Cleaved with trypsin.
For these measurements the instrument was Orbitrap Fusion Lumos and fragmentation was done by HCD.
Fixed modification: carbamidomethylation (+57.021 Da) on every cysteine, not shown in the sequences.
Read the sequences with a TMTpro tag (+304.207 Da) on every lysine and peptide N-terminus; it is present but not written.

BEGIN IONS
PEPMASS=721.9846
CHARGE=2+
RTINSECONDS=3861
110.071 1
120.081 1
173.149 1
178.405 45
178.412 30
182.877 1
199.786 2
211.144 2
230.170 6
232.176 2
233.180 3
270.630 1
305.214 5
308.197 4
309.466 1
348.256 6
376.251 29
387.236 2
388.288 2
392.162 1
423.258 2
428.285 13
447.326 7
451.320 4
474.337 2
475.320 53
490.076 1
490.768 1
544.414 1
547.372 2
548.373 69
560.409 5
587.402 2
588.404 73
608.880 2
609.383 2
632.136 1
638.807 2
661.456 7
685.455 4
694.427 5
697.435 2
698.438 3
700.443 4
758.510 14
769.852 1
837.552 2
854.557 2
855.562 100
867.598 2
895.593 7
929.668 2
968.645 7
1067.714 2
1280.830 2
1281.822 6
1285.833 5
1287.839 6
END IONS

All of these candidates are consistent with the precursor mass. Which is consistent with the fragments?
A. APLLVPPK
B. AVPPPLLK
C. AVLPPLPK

Best fit: C
Per candidate, the matched b and y ions number 5 for A, 5 for B and 13 for C.

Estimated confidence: 99%
Annotation: 211.144 (internal LP); 305.214 (cleaved tag); 308.197 (internal LPP); 348.256 (a(1)); 376.251 (b(1)); 428.285 (y(5)++); 447.326 (a(2)); 451.320 (y(1)); 475.320 (b(2)); 548.373 (y(2)); 560.409 (a(3)); 588.404 (b(3)); 661.456 (y(3)); 685.455 (b(4)); 758.510 (y(4)); 855.562 (y(5)); 867.598 (a(6)); 895.593 (b(6)); 968.645 (y(6)); 1067.714 (y(7))